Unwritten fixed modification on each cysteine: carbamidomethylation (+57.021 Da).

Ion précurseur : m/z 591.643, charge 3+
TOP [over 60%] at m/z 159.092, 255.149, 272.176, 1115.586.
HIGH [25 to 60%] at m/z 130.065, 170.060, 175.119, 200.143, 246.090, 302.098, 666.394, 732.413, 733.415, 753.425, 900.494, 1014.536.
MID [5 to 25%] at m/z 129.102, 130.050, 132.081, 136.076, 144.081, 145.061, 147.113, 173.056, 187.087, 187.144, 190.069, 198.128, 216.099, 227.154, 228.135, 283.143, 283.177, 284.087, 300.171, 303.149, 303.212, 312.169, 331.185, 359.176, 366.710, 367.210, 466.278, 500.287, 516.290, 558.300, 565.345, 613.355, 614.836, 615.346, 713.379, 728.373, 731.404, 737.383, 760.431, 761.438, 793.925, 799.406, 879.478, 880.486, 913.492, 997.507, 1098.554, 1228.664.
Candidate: WLGGMLTNFSTVYKR, firm
Mods: none | Matched intensity: 55% | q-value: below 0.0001 | Protein: Small ribosomal subunit protein uS2 (rpsB, Q0RDQ4) | Protein's organism: Frankia alni | Observed mass: 1771.907 Da
Assigned peaks: 272.176 a2 | 159.092 immonium W | 1115.586 y9 | 753.425 y6 | 1014.536 y8 | 175.119 y1 | 900.494 y7 | 246.090 internal-GGM | 666.394 y5 | 466.278 y3 | 737.383 y13 2+ | 300.171 b2 | 565.345 y4 | 1228.664 y10 | 283.177 y4 2+ | 1098.554 y9-NH3 | 359.176 internal-LGGM | 614.836 y10 2+ | 228.135 internal-LGG | 216.099 internal-TN | 303.212 y2 | 558.300 y9 2+ | 997.507 y8-NH3 | 136.076 immonium Y | 728.373 y13-H2O 2+ | 793.925 y14 2+

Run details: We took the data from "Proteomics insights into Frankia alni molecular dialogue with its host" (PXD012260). In terms of species, the sample is from Frankia alni ACN14a. For digestion, trypsin was used. Data acquired on Q Exactive.